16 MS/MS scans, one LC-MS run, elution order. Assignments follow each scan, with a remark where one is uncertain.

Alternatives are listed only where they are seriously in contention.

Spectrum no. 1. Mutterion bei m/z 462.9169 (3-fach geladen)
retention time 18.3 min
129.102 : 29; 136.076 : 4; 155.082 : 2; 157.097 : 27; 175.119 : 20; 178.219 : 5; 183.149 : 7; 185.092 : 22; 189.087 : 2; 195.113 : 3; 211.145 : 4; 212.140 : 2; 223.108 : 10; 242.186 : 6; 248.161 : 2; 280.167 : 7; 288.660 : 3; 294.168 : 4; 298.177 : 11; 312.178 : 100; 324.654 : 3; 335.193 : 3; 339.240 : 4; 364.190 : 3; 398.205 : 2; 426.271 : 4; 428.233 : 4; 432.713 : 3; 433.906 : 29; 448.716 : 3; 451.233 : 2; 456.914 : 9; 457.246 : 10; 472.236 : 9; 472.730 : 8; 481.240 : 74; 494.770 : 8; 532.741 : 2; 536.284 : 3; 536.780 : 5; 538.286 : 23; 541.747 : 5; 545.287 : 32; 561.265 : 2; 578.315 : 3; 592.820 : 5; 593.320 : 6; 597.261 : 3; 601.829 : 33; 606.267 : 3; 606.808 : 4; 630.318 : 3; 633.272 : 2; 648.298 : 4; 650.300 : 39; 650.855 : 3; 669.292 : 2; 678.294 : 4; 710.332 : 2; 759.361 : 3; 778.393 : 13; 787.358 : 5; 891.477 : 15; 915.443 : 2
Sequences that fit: {"SPLKPHGSRDHR": "almost certain, 99%"}
Calculated monoisotopic mass: 1385.7276 Da | Matched intensity: 75% | Taxon: Macaca mulatta
Peaks accounted for:
ion	m/z
a2	157.10
y1	175.12
PL-CO internal	183.15
b2	185.09
PL internal	211.15
LK internal	242.19
b3-H2O	280.17
y2-H2O	294.17
b3	298.18
y2	312.18
PLK internal	339.24
b4	426.27
y7 2+	432.71
y11 3+	433.91
p-H2O 3+	456.91
p-NH3 3+	457.25
y8-H2O 2+	472.24
y8-NH3 2+	472.73
y8 2+	481.24
y9-H2O 2+	536.28
y9-NH3 2+	536.78
b10 2+	538.29
y9 2+	545.29
y10-H2O 2+	592.82
y10-NH3 2+	593.32
y10 2+	601.83
PHGSRD internal	650.30
y6-NH3	710.33

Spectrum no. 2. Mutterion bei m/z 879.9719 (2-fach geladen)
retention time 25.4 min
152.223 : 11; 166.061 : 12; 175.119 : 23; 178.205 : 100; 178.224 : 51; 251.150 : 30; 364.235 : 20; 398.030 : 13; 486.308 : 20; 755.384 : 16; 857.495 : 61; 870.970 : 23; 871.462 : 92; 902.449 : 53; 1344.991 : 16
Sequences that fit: {"IHIQAHSDSRQPLTR": "highly likely, 90%"}
Calculated monoisotopic mass: 1757.9285 Da | Matched intensity: 59% | Taxon: Macaca mulatta
Peaks accounted for:
ion	m/z
y1	175.12
b2	251.15
b3	364.24
y4	486.31
y7	857.50
p-H2O 2+	870.97
p-NH3 2+	871.46
b8	902.45

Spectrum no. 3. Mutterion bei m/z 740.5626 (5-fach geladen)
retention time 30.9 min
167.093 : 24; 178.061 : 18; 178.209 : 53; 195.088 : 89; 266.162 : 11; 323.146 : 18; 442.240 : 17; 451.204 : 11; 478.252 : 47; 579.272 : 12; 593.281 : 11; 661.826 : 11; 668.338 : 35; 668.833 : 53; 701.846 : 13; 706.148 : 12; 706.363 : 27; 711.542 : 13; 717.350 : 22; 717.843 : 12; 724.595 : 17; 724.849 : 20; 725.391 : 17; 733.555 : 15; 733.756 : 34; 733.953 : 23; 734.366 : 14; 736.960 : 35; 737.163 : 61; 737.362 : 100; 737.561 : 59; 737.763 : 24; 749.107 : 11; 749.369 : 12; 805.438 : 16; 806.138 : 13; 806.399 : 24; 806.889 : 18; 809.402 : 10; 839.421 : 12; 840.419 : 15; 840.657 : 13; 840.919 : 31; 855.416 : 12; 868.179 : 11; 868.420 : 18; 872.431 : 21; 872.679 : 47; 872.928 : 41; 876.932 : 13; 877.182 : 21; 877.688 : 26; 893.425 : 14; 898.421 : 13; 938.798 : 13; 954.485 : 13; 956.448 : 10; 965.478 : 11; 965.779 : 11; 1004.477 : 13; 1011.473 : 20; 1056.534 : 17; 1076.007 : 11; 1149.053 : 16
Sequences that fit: {"GHQQQHGLGHGHKFKLDDDLEHQGGHVLDHGHK": "highly likely, 90%"}
Calculated monoisotopic mass: 3697.7748 Da | Matched intensity: 44% | Taxon: Macaca mulatta
Peaks accounted for:
ion	m/z
a2	167.09
b2	195.09
y2-H2O	266.16
b3	323.15
b4	451.20
y4	478.25
y5	593.28
b13 2+	701.85
y6	706.36
y19 3+	717.35
p-H2O 5+	736.96
p-NH3 5+	737.16
p-NH3 5+ 13C	737.36
p-NH3 5+ 13C2	737.56
p-NH3 5+ 13C3	737.76
y7	805.44
b15 2+	839.42
b8-H2O	868.42
y18 2+	1011.47
y10	1056.53
y20 2+	1149.05

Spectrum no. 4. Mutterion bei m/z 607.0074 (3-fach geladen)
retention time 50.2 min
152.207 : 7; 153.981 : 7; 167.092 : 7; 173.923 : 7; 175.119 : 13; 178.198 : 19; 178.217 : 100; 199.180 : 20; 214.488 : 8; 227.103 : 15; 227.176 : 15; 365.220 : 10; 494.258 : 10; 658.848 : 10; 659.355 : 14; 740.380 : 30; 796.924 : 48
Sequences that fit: {"LLIYEVSKRPSGVSDR": "highly likely, 90%"}
Calculated monoisotopic mass: 1817.9999 Da | Matched intensity: 44%
Peaks accounted for:
ion	m/z
y1	175.12
a2	199.18
b2	227.18
y12 2+	658.85
y12 2+ 13C	659.36
y13 2+	740.38
y14 2+	796.92

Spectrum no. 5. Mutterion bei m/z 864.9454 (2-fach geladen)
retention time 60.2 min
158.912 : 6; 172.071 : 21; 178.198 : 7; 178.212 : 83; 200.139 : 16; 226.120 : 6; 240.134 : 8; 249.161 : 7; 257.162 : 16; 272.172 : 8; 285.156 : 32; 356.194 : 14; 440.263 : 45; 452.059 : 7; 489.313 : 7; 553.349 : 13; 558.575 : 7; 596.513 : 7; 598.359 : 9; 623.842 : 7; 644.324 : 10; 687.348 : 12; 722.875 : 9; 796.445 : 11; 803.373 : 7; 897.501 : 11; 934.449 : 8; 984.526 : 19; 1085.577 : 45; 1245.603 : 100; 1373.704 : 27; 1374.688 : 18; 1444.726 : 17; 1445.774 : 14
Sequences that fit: {"GNIAKC(cam)TSTGWIPAPR": "almost certain, 99%"}
Calculated monoisotopic mass: 1727.8777 Da | Matched intensity: 67%
Peaks accounted for:
ion	m/z
b2	172.07
AK internal	200.14
a3	257.16
y2	272.17
b3	285.16
b4	356.19
y4	440.26
y5	553.35
b6	644.32
y12 2+	687.35
y13 2+	722.88
y7	796.45
y8	897.50
y9	984.53
y10	1085.58
y11	1245.60
y12	1373.70
y13	1444.73

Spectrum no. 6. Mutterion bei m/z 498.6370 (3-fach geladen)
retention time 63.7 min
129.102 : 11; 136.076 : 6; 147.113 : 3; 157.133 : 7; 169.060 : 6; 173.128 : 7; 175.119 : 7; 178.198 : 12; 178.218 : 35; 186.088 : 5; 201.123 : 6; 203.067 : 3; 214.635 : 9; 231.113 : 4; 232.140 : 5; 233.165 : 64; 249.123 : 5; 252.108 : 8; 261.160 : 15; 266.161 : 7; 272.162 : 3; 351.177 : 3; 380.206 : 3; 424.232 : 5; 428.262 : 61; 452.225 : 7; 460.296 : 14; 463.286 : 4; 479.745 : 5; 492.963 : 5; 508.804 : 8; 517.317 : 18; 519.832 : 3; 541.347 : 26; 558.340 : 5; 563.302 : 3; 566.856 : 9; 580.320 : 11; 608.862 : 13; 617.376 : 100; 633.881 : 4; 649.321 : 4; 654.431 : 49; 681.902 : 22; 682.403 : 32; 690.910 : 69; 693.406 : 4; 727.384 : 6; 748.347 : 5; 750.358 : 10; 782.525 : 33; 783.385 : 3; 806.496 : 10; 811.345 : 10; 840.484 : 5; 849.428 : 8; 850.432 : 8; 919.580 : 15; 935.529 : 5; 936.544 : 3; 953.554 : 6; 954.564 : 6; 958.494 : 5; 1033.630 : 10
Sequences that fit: {"IFTVNHKLLPVGR": "almost certain, 99%"}
Calculated monoisotopic mass: 1492.8878 Da | Matched intensity: 75%
Peaks accounted for:
ion	m/z
TV-CO internal	173.13
y1	175.12
TV internal	201.12
y4 2+	214.64
FT-H2O internal	231.11
y2	232.14
a2	233.17
FT internal	249.12
NH internal	252.11
b2	261.16
HK internal	266.16
VNH internal	351.18
NHK internal	380.21
y4	428.26
TVNH internal	452.23
y8 2+	460.30
p-NH3 3+	492.96
y9-NH3 2+	508.80
y9 2+	517.32
y5	541.35
y10-NH3 2+	558.34
y10 2+	566.86
y11-NH3 2+	608.86
y11 2+	617.38
y6	654.43
y12-H2O 2+	681.90
y12-NH3 2+	682.40
y12 2+	690.91
y7	782.53
y8	919.58
b8	953.55
b8 13C	954.56
y9	1033.63

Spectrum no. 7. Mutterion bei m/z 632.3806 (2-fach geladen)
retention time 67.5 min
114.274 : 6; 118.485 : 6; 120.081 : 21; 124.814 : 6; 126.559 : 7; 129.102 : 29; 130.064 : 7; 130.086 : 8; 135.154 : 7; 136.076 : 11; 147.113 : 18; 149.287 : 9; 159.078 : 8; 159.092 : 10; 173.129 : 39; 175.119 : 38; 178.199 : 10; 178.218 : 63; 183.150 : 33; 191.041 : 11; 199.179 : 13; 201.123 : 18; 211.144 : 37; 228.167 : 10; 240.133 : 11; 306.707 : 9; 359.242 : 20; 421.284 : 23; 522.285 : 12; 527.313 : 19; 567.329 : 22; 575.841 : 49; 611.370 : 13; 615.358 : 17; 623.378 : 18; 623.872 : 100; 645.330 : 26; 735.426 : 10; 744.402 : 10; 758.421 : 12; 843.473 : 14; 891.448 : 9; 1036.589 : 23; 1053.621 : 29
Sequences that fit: {"LPPIVRGGAIDR": "highly likely, 90%"}
Calculated monoisotopic mass: 1262.7459 Da | Matched intensity: 48%
Peaks accounted for:
ion	m/z
y1	175.12
a2	183.15
b2	211.14
b4	421.28
y10 2+	527.31
y11-NH3 2+	567.33
y11 2+	575.84
p-H2O 2+	623.38
p-NH3 2+	623.87
y7	744.40
y8	843.47
y10-NH3	1036.59
y10	1053.62

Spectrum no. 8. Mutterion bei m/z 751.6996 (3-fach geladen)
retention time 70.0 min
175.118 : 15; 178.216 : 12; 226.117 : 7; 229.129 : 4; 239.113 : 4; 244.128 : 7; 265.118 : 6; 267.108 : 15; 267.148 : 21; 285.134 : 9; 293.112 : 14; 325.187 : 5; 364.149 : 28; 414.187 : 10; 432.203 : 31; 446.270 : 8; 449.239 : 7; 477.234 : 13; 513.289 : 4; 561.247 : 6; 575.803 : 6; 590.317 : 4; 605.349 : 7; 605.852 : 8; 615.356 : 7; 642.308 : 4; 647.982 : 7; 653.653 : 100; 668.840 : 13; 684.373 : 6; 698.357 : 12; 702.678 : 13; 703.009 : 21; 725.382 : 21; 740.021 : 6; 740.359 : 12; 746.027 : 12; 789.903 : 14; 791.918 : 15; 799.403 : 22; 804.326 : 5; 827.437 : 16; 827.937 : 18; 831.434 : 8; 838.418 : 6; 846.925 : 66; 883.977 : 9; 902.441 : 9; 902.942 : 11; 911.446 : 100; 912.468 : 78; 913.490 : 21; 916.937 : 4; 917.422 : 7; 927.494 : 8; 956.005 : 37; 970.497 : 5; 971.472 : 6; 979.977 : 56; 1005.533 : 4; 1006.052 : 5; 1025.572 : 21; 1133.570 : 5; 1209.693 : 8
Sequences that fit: {"FFHENEIWYRSEQAAVAR": "almost certain, 99%"}
Calculated monoisotopic mass: 2252.0763 Da | Matched intensity: 56%
Peaks accounted for:
ion	m/z
y1	175.12
y2-NH3	229.13
HE-CO internal	239.11
HE internal	267.11
a2	267.15
FH internal	285.13
b3	432.20
b4	561.25
y10 2+	575.80
y6	615.36
y16 3+	653.65
y11 2+	668.84
y17 3+	702.68
y17 3+ 13C	703.01
y12 2+	725.38
p-NH3 3+	746.03
y13 2+	789.90
b6	804.33
y8	831.43
y14-NH3 2+	838.42
y14 2+	846.93
y15-H2O 2+	902.44
y15-NH3 2+	902.94
y15 2+	911.45
b7	917.42
y9-NH3	970.50
y16-NH3 2+	971.47
y16 2+	979.98
y10-NH3	1133.57
Likely co-fragmented peptide: YEALILTHDASIR/2 at m/z 751.40, with b2 293.11, b3 364.15, y4 446.27, b4 477.23, b5 590.32, y6 698.36, y7 799.40, y9 1025.57, y11 1209.69

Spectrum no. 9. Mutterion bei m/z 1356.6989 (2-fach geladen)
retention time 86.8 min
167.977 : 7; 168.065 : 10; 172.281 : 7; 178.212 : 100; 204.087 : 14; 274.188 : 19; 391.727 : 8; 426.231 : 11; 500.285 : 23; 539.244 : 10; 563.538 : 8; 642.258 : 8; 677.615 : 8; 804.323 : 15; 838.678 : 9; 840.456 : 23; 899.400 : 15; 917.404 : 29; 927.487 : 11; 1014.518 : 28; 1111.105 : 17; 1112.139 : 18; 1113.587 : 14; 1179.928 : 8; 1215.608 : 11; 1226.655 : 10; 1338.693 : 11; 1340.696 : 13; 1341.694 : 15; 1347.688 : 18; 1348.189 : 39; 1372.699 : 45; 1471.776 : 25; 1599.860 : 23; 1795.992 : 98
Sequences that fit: {"EMSGSPASGIPVKVSATVSSPGSVPEVR": "highly likely, 90%"}
Calculated monoisotopic mass: 2711.3800 Da | Matched intensity: 69%
Peaks accounted for:
ion	m/z
y2	274.19
PASGI internal	426.23
y4	500.29
b7-H2O	642.26
b9	804.32
y8	840.46
b10-H2O	899.40
b10	917.40
y9	927.49
y10	1014.52
y23 2+	1111.11
y11	1113.59
y26 2+	1226.66
b14	1340.70
b14 13C	1341.69
p-H2O 2+	1347.69
p-NH3 2+	1348.19
y14	1372.70
y15	1471.78
y16	1599.86
y18	1795.99

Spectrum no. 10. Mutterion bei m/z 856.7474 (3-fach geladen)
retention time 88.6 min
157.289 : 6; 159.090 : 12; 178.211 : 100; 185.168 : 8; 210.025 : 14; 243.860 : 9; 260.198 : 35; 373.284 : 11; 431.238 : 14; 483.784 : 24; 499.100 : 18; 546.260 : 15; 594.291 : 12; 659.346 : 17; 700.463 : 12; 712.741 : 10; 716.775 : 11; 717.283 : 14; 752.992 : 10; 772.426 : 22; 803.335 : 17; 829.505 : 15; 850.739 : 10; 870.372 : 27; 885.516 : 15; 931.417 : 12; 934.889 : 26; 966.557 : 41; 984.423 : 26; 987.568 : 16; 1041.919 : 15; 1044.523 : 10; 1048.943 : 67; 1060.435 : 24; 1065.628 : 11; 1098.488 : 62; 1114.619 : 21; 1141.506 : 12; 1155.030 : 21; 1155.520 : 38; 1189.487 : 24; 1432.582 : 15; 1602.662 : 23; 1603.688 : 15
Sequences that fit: {"VGDRDMEQEEGGEAVHEVEVIIK": "almost certain, 99%"}
Calculated monoisotopic mass: 2567.2173 Da | Matched intensity: 55%
Peaks accounted for:
ion	m/z
y2	260.20
y3	373.28
y8 2+	483.78
y6	700.46
b13 2+	716.78
b13 2+ 13C	717.28
b7	803.34
y7	829.51
p-H2O 3+	850.74
b16 2+	870.37
b17 2+	934.89
y8	966.56
b18 2+	984.42
b19 2+	1048.94
b9	1060.44
y9	1065.63
b20 2+	1098.49
b21 2+	1155.03
b10	1189.49
b13	1432.58
b15	1602.66

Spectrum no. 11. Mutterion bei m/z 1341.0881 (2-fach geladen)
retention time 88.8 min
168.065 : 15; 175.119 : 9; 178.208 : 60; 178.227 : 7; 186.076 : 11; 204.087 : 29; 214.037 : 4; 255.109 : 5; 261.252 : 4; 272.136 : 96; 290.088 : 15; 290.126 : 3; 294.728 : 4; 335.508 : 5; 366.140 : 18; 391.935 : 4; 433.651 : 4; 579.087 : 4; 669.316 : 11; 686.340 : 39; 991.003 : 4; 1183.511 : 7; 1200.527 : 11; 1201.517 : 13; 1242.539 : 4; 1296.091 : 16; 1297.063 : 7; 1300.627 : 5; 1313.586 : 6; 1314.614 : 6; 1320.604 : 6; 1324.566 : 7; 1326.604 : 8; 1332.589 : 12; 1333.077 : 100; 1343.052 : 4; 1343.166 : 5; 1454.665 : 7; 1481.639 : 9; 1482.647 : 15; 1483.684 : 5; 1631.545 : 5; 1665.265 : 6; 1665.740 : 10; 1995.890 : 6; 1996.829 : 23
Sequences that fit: {"RDPC(cam)GC(cam)YSVSSVLPGC(cam)AEPWNNR": "about even, 60%"}
Peaks accounted for:
ion	m/z
y1	175.12
b2-NH3	255.11
b2	272.14
y5-NH3	669.32
y5	686.34
y10-NH3	1183.51
y10	1200.53
y11	1313.59
p-NH3 2+	1332.59
b13	1481.64
b13 13C	1482.65

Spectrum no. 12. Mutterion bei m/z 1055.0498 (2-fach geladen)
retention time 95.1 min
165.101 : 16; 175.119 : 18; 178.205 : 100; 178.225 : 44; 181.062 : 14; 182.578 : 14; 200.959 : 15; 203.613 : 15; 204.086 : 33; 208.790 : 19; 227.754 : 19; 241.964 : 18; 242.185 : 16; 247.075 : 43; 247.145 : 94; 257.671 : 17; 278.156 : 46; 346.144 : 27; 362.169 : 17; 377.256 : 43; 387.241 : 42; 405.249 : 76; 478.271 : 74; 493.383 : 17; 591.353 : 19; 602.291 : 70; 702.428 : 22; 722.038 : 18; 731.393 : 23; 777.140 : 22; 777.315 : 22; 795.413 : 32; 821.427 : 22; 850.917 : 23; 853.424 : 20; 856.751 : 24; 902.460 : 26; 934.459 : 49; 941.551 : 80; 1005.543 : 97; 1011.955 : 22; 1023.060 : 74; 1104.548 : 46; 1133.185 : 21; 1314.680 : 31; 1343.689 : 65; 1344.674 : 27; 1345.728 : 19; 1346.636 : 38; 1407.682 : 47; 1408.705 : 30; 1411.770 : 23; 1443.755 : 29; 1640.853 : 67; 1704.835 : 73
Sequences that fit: {"KIYPTVNC(cam)QPLGM(ox)ISLMK": "highly likely, 90%"}
Calculated monoisotopic mass: 2108.0832 Da | Matched intensity: 49% | Taxon: Macaca mulatta
Peaks accounted for:
ion	m/z
b2	242.19
y2	278.16
YPT internal	362.17
a3	377.26
b3-H2O	387.24
b3	405.25
y4	478.27
y5	591.35
b6	702.43
y7	795.41
b15-H2O 2+	850.92
y16-CH4SO 2+	902.46
y16 2+	934.46
y9-CH4SO	941.55
y9	1005.54
b9	1104.55
b11	1314.68
y12-CH4SO	1343.69
y12	1407.68
y15-CH4SO	1640.85
y15	1704.84

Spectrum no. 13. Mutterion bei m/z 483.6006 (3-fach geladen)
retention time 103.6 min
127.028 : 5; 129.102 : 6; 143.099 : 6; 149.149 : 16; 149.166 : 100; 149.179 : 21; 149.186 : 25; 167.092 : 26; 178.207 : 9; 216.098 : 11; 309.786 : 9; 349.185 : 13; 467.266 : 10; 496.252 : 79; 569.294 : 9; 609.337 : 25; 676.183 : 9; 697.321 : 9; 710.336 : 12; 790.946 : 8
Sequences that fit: {"TNIQGVNLLFSSR": "highly likely, 90%"}
Calculated monoisotopic mass: 1447.7783 Da | Matched intensity: 34%
Peaks accounted for:
ion	m/z
b2	216.10
y3	349.19
y4	496.25
y5	609.34
b7-NH3	710.34

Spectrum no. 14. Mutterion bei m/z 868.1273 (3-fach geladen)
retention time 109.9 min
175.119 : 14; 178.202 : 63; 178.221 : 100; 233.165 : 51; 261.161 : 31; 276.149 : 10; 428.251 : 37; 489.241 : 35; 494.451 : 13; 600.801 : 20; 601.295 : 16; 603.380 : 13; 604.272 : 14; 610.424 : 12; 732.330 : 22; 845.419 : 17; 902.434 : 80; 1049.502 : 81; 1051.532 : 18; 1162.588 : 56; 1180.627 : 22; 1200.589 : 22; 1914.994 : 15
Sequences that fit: {"FLYGKKVEGTAFVIFGIQDGEQR": "highly likely, 90%"}
Calculated monoisotopic mass: 2601.3591 Da | Matched intensity: 53%
Peaks accounted for:
ion	m/z
y1	175.12
a2	233.17
b2	261.16
y4	489.24
y5	604.27
y6	732.33
y7	845.42
y8	902.43
y9	1049.50
y10	1162.59

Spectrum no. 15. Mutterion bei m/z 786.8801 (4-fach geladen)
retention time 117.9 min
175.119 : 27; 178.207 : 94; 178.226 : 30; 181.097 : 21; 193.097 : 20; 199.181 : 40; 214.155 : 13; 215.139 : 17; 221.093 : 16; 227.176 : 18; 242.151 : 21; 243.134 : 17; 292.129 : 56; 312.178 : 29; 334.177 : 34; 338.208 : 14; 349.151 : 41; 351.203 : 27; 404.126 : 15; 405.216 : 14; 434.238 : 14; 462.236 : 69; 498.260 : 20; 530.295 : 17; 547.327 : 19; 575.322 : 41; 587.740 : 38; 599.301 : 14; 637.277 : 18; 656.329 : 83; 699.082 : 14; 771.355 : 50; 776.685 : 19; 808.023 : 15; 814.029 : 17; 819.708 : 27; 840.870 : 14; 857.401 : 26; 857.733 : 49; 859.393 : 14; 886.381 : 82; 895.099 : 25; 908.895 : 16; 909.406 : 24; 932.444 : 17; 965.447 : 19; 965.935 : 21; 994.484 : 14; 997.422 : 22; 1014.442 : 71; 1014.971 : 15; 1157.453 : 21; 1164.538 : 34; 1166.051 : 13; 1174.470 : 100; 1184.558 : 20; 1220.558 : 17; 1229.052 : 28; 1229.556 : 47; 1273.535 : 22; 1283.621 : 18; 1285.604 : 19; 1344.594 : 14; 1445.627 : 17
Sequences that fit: {"LGYQLIEGNQVLHSFTAVC(cam)QDDGTWHR": "almost certain, 99%"}
Calculated monoisotopic mass: 3143.4883 Da | Matched intensity: 78% | Taxon: Macaca mulatta
Peaks accounted for:
ion	m/z
y1	175.12
GY-CO internal	193.10
LI-CO internal	199.18
QL-CO internal	214.16
IE-CO internal	215.14
GY internal	221.09
LI internal	227.18
QL internal	242.15
IE internal	243.13
YQ internal	292.13
y2	312.18
b3	334.18
GYQ internal	349.15
C(cam)QD internal	404.13
YQL internal	405.22
a4	434.24
b4	462.24
y3	498.26
a5	547.33
b5	575.32
y9 2+	587.74
y4	599.30
y10 2+	637.28
y5	656.33
y6	771.36
y20 3+	776.69
y21 3+	819.71
y22 3+	857.40
y22 3+ 13C	857.73
y7	886.38
y23 3+	895.10
y15 2+	908.90
y16 2+	965.45
y8-NH3	997.42
y8	1014.44
y17 2+	1014.97
y9-NH3	1157.45
y20 2+	1164.54
y9	1174.47
y21-NH3 2+	1220.56
y21 2+	1229.05
y21 2+ 13C	1229.56
y10	1273.54
y22 2+	1285.60
y11	1344.59
y12	1445.63

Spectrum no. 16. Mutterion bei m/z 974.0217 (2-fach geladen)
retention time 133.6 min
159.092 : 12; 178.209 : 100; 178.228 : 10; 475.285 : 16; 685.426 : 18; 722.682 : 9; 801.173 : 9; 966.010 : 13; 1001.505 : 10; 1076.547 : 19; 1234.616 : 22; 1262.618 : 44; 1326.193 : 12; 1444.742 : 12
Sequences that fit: {"RFIC(cam)PLTGMWPINTLK": "about even, 60%"}
Peaks accounted for:
ion	m/z
imm. W	159.09
y4	475.29
y6	685.43
b9	1076.55
a10	1234.62
b10	1262.62

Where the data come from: Sample from Macaca mulatta. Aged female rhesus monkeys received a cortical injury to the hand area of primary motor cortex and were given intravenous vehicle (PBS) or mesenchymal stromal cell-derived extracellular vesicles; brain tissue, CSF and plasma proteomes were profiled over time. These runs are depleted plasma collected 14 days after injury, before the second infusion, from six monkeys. High Select depletion of abundant plasma proteins, detergent-cocktail extraction, precipitation and on-pellet trypsin digestion (SEPOD); nano-LC on 65 cm CSH C18 column, 180 min gradient, Orbitrap Fusion Lumos DDA, 240k MS1, HCD MS2 in Orbitrap. Experimental condition: material: depleted plasma; health: cortical injury of primary motor cortex; time: 14 days after injury (before second infusion). Protease used: trypsin. The peptide ions were fragmented by HCD; the mass spectrometer was Orbitrap Fusion Lumos.